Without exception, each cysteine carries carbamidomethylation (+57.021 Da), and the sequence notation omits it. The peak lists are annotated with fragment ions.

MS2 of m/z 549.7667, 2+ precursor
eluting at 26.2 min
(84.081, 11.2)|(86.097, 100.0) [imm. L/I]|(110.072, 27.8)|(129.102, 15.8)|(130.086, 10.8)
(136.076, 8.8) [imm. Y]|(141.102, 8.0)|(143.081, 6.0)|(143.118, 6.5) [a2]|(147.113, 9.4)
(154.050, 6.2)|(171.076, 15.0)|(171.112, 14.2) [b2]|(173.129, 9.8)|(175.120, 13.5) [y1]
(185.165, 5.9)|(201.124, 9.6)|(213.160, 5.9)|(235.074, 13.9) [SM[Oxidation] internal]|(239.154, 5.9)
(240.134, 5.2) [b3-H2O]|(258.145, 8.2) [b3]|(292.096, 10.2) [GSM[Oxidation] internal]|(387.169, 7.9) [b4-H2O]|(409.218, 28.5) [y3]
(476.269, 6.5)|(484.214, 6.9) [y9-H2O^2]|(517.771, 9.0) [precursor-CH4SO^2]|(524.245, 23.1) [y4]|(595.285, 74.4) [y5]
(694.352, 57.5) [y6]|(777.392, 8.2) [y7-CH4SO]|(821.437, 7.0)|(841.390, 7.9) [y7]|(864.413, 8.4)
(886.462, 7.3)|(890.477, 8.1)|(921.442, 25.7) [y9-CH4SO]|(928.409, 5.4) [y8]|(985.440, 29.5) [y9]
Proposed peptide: IGSM[Oxidation]VADAYR (confident)
Elemental formula: C46H75N13O16S
Monoisotopic mass: 1097.5175 Da
Matched intensity: 72%
Bonds covered: 8 of 9
From protein: Fructose-1,6-bisphosphatase (SMACR_03433, A0A8S8ZIH3)
Location: 261-270
Termini: one end was not made by the enzyme
Residues whose order the peaks leave open: A8-Y9

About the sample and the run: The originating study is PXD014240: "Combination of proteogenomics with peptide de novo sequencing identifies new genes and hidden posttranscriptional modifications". The sample analysed here came from Sordaria macrospora. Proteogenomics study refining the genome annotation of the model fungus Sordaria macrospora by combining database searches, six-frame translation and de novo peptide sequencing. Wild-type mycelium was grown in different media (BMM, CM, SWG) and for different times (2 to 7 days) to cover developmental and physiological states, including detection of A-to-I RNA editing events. Sample details: strain: R19027 (wild type); genotype: wild type; genome: PRJNA391581; material: mycelium; time: 7 days; medium: BMM liquid medium; method: trypsin digestion, pH 8. Digestion protease: trypsin.